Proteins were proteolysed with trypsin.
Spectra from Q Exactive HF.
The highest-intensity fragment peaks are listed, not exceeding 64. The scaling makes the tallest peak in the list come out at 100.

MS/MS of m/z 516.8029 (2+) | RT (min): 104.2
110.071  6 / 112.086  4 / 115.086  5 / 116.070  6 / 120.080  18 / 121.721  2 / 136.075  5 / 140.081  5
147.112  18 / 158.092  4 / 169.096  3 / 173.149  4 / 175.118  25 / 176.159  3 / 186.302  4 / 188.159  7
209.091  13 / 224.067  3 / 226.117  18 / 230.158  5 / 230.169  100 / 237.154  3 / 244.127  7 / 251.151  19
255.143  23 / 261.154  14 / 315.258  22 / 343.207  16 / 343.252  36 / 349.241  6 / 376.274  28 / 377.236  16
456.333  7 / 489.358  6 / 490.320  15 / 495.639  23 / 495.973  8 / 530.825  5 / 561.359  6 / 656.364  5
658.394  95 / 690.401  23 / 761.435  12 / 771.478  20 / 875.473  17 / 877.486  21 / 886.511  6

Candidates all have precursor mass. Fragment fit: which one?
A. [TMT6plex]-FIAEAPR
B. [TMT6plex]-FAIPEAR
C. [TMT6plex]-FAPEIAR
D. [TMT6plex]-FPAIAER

A, peptide [TMT6plex]-FIAEAPR.

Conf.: 0.99
Matched peaks: [(230.169, "tag ion"), (175.118, "y1"), (690.401, "b4"), (255.143, "y2-NH3"), (120.080, "immonium F"), (377.236, "b1"), (343.207, "y3"), (490.320, "b2"), (761.435, "b5"), (561.359, "b3"), (349.241, "a1"), (656.364, "y6"), (112.086, "immonium R-NH3"), (158.092, "y1-NH3")]